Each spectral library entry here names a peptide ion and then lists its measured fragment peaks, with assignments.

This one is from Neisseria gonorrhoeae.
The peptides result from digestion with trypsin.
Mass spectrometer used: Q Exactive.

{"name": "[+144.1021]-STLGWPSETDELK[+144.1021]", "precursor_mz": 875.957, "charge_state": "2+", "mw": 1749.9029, "mz": [145.109,159.092,164.046,204.146,228.183,229.208,231.215,232.141,233.222,235.119,262.151,263.114,291.215,296.124,305.194,314.135,315.178,332.171,333.189,360.166,374.250,402.247,404.226,404.299,418.279,428.271,431.241,446.273,459.229,485.295,503.295,512.199,515.330,517.312,530.212,533.342,560.314,578.309,584.365,606.307,645.384,648.368,659.249,661.379,689.375,749.416,772.334,829.447,866.957,878.463,965.494,1031.509,1032.528,1044.532,1060.536,1061.548,1062.544,1144.612,1248.618,1291.677,1305.645,1606.813,1607.804,1749.904], "intensity": [10,2,2,4,2,23,25,9,30,12,2,15,31,2,4,2,5,5,17,6,3,8,3,20,16,8,7,15,9,10,49,2,12,2,5,18,2,4,3,3,6,7,3,29,12,12,3,2,2,3,11,6,2,6,2,4,100,4,10,3,17,5,6,23], "ann": ["tag ion","W immonium","","a1","","","","b1","","","","","y1","PSE-H2O internal","a2","PSE internal","b2-H2O","","b2","","","","","y2","a3","","","b3","","","b4","","y3-H2O","","PSETD internal","y3","","","","","","y4","PSETDE internal","a5","b5","y5","","","precursor-H2O^2","y6","y7","","","y8-H2O","","","y8","","y9","","y10","","",""]}
Match confidence: very strong, 99%